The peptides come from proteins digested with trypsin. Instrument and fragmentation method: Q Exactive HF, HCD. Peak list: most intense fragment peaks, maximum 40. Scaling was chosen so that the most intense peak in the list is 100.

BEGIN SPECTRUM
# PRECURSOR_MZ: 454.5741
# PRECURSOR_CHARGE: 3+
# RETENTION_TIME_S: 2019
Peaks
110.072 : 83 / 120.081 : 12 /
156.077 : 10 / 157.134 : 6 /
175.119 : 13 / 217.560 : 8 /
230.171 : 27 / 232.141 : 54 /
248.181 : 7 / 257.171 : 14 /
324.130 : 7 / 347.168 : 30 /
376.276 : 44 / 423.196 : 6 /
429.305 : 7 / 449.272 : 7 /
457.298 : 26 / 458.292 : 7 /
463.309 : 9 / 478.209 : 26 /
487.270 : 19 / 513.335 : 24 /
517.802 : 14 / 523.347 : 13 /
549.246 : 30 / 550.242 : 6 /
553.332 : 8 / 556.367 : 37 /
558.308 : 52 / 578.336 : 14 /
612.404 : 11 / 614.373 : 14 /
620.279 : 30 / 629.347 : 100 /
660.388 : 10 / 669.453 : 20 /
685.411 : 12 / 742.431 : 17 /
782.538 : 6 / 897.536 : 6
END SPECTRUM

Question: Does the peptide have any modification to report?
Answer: Yes. Mods: a TMT 6/10/11-plex tag on the N-terminus and deamidation on N10.

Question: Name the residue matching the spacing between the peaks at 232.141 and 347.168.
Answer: A difference of 115.027 is observed; it matches asparagine (N) with deamidation, residue mass 115.027.

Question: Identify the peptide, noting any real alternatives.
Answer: [+229.1629]-DAAAALAAMN[+0.9840]GR
Certainty: 99%
Not ruled out: none in contention

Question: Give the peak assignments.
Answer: 175.12: y1, 230.17: tag ion, 232.14: y2, 347.17: y3, 478.21: y4, 487.27: b3, 549.25: y5, 558.31: b4, 620.28: y6, 629.35: b5, 742.43: b6

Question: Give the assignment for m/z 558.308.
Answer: m/z 558.308 is b4: the first 4 residues (DAAA), charge 1+.

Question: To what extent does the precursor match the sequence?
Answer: The m/z calculates to 454.5730, so the error is +2.4 ppm.

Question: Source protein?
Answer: Nucleolysin TIAR (Tial1, A0A9K3Y710), residues 77 to 88.

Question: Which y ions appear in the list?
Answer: y1, y2, y3, y4, y5 and y6.